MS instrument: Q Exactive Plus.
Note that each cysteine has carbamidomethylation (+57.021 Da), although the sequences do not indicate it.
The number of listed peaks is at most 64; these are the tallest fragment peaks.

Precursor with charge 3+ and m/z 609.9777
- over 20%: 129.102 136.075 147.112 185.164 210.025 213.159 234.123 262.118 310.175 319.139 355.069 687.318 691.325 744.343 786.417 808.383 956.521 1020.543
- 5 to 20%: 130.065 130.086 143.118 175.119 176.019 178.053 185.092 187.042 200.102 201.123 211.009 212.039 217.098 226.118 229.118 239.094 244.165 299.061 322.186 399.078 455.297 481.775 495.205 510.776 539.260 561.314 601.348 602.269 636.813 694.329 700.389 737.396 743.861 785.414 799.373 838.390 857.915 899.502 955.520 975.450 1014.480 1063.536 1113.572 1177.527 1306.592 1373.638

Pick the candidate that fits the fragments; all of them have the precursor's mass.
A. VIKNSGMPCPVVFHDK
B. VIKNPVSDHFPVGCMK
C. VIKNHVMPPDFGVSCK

B. Matched ions (b and y): 8 for A, 11 for B and 7 for C.

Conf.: 99%
Identified fragments: y(1) +K at 147.112, y(4) +GCM at 495.205, y(6) +PV at 691.325, y(7) +F at 838.390, y(8) +H at 975.450, y(12) at 1373.638, y(12)++ at 687.318, y(13)++ +N at 744.343, y(14)++ +K at 808.383, y(14)+++ at 539.260, b(2) +VI at 213.159, b(4) +KN at 455.297, y(1)-H2O at 129.102, y(1)-NH3 at 130.086, y(14)-H2O++ at 799.373, a(2) at 185.164